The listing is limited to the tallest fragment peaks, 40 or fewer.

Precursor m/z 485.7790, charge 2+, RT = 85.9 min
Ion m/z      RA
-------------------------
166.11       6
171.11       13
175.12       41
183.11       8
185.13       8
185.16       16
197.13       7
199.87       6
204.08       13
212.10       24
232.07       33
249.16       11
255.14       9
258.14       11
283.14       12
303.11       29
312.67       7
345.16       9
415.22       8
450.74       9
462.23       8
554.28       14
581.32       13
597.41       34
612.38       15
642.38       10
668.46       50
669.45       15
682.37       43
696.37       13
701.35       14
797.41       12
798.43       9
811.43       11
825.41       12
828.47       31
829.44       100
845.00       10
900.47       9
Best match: AAC[Carbamidomethyl]ALPVIR
Conf.: 98%
Modified residues: carbamidomethylation on C3 | Molecular formula: C42H75N13O11S | Calculated monoisotopic mass: 969.5430 Da | Precursor error: +0.5 ppm | Matched intensity: 21% | Measured neutral mass: 969.543 Da
Fragment ions: 175.12 -> y1; 597.41 -> y5; 828.47 -> y7; 303.11 -> b3; 345.16 -> internal-C[Carbamidomethyl]AL

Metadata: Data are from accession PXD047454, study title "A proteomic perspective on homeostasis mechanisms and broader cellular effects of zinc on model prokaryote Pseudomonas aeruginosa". This one is from Pseudomonas aeruginosa PAO1. The sample: material: cells; medium: M9 minimal medium; time: 16 h (mid-log phase). Enzymatic digestion was performed using trypsin. Recorded on Q Exactive.